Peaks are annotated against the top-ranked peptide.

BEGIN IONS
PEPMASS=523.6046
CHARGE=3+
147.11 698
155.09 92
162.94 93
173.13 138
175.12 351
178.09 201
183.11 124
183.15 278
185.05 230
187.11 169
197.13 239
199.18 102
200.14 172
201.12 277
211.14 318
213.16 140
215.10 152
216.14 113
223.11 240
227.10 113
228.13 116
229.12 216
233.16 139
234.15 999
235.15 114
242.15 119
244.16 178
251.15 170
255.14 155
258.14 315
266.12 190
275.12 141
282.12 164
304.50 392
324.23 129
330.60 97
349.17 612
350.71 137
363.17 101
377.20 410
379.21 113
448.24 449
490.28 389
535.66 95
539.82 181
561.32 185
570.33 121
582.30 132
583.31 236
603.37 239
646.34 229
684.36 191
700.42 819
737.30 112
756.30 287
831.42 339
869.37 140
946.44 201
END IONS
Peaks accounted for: 147.11: y_1, 377.20: y_3, 490.28: y_4, 603.37: y_5, 700.42: y_6, 350.71: y_6^2, 539.82: y_9^2, 756.30: b_6, 258.14: y_2-H2O, 324.23: LPL internal, 379.21: IHQ internal
ID: DDM[Oxidation]IHQLPLLTEK (99%)
PTMs: oxidation on M3
Chemical formula: C68H113N17O23S
Calculated mass: 1567.7916 Da
Mass error: +0.2 ppm
Explained intensity: 27%
Bonds covered: 7 of 12
Protein match: Nuclear pore complex protein Nup205 (NUP205, Q92621)
Protein positions: 292-304
Neutral mass: 1567.792 Da
Residues whose order the peaks leave open: D1-I4, H5-Q6, T11-E12

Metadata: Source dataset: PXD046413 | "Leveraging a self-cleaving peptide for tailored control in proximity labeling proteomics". This sample is of Homo sapiens origin. The sample: material: cells; extract: streptavidin pull-down of biotinylated proteins. The protease used was trypsin. What were the spectra measured on? Q Exactive HF. Note that fragments of known charge are reported as if singly charged.